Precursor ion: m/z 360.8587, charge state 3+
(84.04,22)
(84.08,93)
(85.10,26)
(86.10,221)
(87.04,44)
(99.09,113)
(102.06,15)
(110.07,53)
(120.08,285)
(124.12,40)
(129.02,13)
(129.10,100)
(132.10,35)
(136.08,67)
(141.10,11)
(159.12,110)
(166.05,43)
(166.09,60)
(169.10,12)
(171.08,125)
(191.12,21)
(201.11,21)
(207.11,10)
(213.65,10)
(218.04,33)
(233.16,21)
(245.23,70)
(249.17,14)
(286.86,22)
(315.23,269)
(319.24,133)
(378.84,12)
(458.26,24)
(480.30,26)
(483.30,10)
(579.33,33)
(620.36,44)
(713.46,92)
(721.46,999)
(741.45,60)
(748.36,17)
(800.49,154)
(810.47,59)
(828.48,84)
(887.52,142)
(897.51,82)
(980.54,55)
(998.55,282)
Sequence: RLRAPFSSM(ox)
Confidence: 0.99
PTMs: oxidation on M9
Monoisotopic mass: 1079.5546 Da
Intensity explained: 27%
Cleavages seen: 5 of 8
Neutral mass: 1079.554 Da
Annotation: 166.05 -> y1 | 213.65 -> b3^2 | 249.17 -> b4^2 | 741.45 -> b6 | 828.48 -> b7 | 458.26 -> b8^2 | 102.06 -> y1-64 | 480.30 -> b4-17 | 810.47 -> b7-18 | 897.51 -> b8-18 | 713.46 -> a6 | 800.49 -> a7 | 86.10 -> imm(L/I) | 120.08 -> imm(F)

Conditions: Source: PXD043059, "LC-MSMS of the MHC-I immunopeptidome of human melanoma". Sample species: Homo sapiens. No enzymatic digestion preceded the measurement of these peptides. Recorded on orbitrap.